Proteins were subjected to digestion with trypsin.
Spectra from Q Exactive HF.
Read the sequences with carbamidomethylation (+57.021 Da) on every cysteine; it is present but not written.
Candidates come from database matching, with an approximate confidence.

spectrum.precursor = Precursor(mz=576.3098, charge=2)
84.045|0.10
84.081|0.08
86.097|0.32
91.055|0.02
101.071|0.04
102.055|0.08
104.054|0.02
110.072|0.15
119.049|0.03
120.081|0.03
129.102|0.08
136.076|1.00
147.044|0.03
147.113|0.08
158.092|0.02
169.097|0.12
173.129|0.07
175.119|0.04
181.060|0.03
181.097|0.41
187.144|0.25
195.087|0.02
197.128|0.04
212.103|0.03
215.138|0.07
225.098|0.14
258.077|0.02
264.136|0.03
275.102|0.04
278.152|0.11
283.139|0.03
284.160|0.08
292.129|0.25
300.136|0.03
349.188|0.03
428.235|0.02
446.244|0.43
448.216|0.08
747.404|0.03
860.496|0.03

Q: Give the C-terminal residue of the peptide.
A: Lysine, written K.

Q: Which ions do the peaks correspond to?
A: 147.113 -> y1 +K; 278.152 -> y2 +M; 349.188 -> y3 +A; 446.244 -> y4 +P; 747.404 -> y7 +TSI; 860.496 -> y8 +I; 292.129 -> b2 +YQ; 129.102 -> y1-H2O; 428.235 -> y4-H2O; 275.102 -> b2-NH3; 264.136 -> a2; 169.097 -> int. PA; 187.144 -> int. IT-CO; 197.128 -> int. IT-H2O; 215.138 -> int. IT; 300.136 -> int. PAM; 84.045 -> Q-NH3 immonium; 84.081 -> K-NH3 immonium; 86.097 -> L/I immonium; 101.071 -> Q immonium; 104.054 -> M immonium; 136.076 -> Y immonium

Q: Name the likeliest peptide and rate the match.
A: YQITSIPAMK
Confidence in the match: 99%

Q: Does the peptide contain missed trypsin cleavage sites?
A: None present.